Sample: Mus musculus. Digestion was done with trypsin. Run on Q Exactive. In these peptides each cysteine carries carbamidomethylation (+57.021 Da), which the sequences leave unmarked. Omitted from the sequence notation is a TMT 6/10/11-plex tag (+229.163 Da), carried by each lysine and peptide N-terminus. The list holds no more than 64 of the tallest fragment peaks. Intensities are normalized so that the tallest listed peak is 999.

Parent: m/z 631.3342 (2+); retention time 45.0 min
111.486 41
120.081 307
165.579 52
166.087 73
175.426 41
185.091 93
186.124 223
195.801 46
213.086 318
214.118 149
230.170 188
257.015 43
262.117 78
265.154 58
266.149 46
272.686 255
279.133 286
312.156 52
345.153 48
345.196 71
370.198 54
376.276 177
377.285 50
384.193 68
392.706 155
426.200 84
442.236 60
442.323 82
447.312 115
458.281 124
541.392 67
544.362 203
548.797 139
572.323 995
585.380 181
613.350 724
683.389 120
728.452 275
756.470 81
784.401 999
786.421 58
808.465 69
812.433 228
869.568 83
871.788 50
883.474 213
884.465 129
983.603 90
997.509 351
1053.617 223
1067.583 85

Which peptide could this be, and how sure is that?
DLNPDVNVF
Probability: 99%
Competing matches: none found

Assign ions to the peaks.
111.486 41 n/a
120.081 307 immonium F
165.579 52 n/a
166.087 73 y1
175.426 41 n/a
185.091 93 n/a
186.124 223 n/a
195.801 46 n/a
213.086 318 n/a
214.118 149 n/a
230.170 188 cleaved tag
257.015 43 n/a
262.117 78 n/a
265.154 58 y2
266.149 46 n/a
272.686 255 n/a
279.133 286 n/a
312.156 52 internal PDV
345.153 48 n/a
345.196 71 b1
370.198 54 n/a
376.276 177 n/a
377.285 50 n/a
384.193 68 n/a
392.706 155 n/a
426.200 84 internal NPDV
442.236 60 n/a
442.323 82 n/a
447.312 115 n/a
458.281 124 b2
541.392 67 n/a
544.362 203 n/a
548.797 139 n/a
572.323 995 b3
585.380 181 n/a
613.350 724 n/a
683.389 120 n/a
728.452 275 n/a
756.470 81 n/a
784.401 999 b5
786.421 58 n/a
808.465 69 n/a
812.433 228 n/a
869.568 83 n/a
871.788 50 n/a
883.474 213 b6
884.465 129 n/a
983.603 90 n/a
997.509 351 b7
1053.617 223 n/a
1067.583 85 n/a